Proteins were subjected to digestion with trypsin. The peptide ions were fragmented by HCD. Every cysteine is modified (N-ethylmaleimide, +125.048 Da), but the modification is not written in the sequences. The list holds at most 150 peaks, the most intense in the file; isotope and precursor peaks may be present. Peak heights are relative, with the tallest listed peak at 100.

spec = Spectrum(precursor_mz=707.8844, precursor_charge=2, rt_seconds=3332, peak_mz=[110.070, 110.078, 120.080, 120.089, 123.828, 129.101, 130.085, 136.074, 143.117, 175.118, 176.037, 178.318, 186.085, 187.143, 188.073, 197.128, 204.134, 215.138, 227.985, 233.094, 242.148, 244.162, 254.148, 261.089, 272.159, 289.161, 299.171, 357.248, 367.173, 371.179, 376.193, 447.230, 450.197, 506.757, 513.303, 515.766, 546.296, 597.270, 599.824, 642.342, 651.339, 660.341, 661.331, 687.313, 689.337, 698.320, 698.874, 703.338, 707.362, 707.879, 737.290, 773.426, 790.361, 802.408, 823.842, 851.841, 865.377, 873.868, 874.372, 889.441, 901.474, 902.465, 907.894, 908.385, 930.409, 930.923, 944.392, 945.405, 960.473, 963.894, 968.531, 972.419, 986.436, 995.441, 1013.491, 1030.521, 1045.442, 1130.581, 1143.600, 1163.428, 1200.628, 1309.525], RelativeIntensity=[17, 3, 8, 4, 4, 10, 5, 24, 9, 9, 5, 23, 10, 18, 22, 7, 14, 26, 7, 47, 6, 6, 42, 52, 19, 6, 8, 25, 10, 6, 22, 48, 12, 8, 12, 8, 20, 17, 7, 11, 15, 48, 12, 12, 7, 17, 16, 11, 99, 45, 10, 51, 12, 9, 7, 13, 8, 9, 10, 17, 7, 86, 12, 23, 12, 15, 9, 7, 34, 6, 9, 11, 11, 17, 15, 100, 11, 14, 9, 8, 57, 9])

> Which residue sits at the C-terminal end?
R (arginine).

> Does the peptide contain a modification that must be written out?
No, none.

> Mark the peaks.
{"175.12": "y1", "289.16": "y2", "376.19": "y3", "447.23": "y4", "546.30": "y5", "660.34": "y6", "773.43": "y7", "902.47": "y8", "1030.52": "y9", "515.77": "y9++", "1143.60": "y10", "1200.63": "y11", "651.34": "y12++", "215.14": "b2", "272.16": "b3", "513.30": "b5", "642.34": "b6", "968.53": "b9", "1013.49": "y9-NH3", "506.76": "y9-H2O++", "197.13": "b2-H2O", "254.15": "b3-H2O", "187.14": "a2", "244.16": "a3", "698.87": "precursor-H2O++", "707.88": "precursor++", "242.15": "int LQ", "299.17": "int GLQ"}

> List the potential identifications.
LTGLQELNVASNR
Conf.: 99%

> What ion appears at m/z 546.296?
At m/z 546.296: y5, corresponding to the last 5 residues (VASNR), charge 1+.

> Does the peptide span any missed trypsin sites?
The peptide contains none.

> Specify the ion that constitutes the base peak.
That peak, m/z 1030.521, is y9: the last 9 residues (QELNVASNR), charge 1+.

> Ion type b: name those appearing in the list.
b2, b3, b5, b6 and b9.